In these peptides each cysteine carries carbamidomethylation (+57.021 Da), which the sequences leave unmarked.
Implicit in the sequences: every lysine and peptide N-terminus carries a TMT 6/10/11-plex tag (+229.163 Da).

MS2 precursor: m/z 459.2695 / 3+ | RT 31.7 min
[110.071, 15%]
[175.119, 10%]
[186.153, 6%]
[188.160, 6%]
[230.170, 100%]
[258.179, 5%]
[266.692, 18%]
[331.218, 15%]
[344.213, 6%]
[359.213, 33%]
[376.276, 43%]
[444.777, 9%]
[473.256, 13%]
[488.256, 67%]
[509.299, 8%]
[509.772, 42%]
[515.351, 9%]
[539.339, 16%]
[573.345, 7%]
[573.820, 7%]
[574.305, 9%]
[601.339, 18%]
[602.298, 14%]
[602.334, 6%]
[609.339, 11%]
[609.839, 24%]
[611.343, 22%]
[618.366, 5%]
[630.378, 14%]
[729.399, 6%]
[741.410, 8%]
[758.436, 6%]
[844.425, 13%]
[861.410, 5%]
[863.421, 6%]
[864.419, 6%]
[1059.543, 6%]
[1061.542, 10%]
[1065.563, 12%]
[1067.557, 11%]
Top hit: EELQDRK
Posterior probability: 0.99
Lower-ranked matches: none in contention
Chemical formula: C53[13C]8H104N14[15N]2O19
Calculated mass: 1374.7873 Da
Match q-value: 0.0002
Taxon: Plasmodium falciparum
Peak assignments:
mz,ion
230.170,tag ion
258.179,y2-NH3^2
266.692,y2^2
331.218,a1
359.213,b1
376.276,y1
444.777,y5^2
488.256,b2
509.299,y6^2
515.351,y2-NH3
573.345,a3
601.339,b3
630.378,y3-NH3
729.399,b4
758.436,y4-NH3
844.425,b5

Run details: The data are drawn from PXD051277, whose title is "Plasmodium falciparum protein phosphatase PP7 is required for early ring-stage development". Sample: Plasmodium falciparum 3D7. Experimental condition: strain: 3D7 DiCre PP7-HA:loxP; material: schizonts (saponin-lysed parasite pellet); medium: RPMI 1640 with Albumax II in human erythrocytes; extract: SMOAC phosphopeptide enrichment, basic reversed-phase fractionation; tmt channels: vehicle (DMSO) vs rapamycin-induced PP7 disruption, 5 each; fraction: fraction 4. The proteins were cleaved with trypsin. The spectra come from Orbitrap Eclipse, and fragmentation was by HCD.